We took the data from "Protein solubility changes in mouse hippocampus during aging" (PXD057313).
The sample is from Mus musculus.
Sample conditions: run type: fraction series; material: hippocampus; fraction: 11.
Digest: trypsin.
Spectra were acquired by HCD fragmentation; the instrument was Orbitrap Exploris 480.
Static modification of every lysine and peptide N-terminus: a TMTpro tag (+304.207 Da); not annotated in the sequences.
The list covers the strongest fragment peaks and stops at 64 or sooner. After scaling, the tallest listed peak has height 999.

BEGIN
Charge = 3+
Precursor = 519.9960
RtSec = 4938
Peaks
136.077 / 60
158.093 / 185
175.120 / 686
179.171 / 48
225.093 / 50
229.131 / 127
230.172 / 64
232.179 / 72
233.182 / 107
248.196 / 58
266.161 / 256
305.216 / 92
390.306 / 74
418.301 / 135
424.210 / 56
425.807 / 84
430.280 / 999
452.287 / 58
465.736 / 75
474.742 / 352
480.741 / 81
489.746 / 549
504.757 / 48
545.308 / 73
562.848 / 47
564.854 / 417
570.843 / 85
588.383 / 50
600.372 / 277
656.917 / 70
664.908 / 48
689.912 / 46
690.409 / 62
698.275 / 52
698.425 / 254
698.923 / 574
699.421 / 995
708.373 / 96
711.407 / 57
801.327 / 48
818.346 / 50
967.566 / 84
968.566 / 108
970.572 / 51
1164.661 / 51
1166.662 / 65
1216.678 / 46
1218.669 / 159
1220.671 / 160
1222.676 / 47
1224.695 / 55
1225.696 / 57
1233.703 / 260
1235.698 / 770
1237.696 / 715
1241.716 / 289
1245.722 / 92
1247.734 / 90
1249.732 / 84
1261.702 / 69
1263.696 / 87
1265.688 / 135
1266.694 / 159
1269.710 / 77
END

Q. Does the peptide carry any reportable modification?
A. No, there is none to report.

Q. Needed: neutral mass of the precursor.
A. 1556.966 Da, i.e. (m/z − 1.00728) × 3.

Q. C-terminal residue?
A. R, arginine.

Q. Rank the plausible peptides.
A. IKYDAIAR
Confidence: 99%

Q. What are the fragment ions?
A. 136.077 [imm(Y)] | 158.093 [y1-NH3] | 175.120 [y1] | 229.131 [y2-NH3] | 305.216 [whole tag] | 390.306 [a1] | 418.301 [b1] | 425.807 [b2 2+] | 430.280 [y4] | 545.308 [y5] | 564.854 [b4 2+] | 570.843 [y7 2+] | 600.372 [b5 2+] | 656.917 [b6 2+] | 708.373 [y6] | 711.407 [KYD internal]

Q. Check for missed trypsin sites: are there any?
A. Missed after K2; count 1.

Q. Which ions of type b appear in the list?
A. b1, b2, b4, b5 and b6.